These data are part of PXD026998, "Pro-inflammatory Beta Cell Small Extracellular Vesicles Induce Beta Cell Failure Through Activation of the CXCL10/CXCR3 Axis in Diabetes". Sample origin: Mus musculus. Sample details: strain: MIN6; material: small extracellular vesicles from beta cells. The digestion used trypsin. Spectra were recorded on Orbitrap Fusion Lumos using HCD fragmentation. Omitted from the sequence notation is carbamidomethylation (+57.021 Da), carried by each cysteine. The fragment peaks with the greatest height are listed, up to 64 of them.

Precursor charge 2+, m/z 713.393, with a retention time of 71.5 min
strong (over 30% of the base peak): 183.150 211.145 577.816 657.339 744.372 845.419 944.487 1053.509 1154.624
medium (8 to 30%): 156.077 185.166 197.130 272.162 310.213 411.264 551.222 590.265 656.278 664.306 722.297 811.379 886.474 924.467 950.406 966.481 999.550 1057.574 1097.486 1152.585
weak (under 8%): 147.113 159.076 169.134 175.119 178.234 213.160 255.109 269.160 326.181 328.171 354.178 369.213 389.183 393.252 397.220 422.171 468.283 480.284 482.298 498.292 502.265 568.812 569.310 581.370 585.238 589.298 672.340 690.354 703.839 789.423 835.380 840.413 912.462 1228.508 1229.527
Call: TGIPIVTSPYQIH (confidence 0.99)
Modified residues: none; Chemical formula: C66H104N16O19; Theoretical neutral mass: 1424.7664 Da; From protein: Complement C3 (C3, Q2UVX4); Position in protein: 343-355; Protein's organism: Bos taurus; Observed mass: 1424.771 Da; Cleavage: one end was not made by the enzyme; Order not fixed by the main ion series: T1-G2, P9-Y10
What each peak is: 156.08: y1; 159.08: b2; 183.15: internal IP-CO; 185.17: internal IV-CO; 211.15: internal IP; 213.16: internal IV; 269.16: y2; 272.16: b3; 310.21: internal PIV; 369.21: b4; 389.18: internal PYQ; 397.22: y3; 411.26: internal PIVT; 482.30: b5; 498.29: internal PIVTS; 502.27: internal PYQI; 568.81: y10-H2O++; 569.31: y10-H2O++ isotope; 577.82: y10++; 581.37: b6; 657.34: y5; 744.37: y6; 845.42: y7; 944.49: y8; 1057.57: y9; 1154.62: y10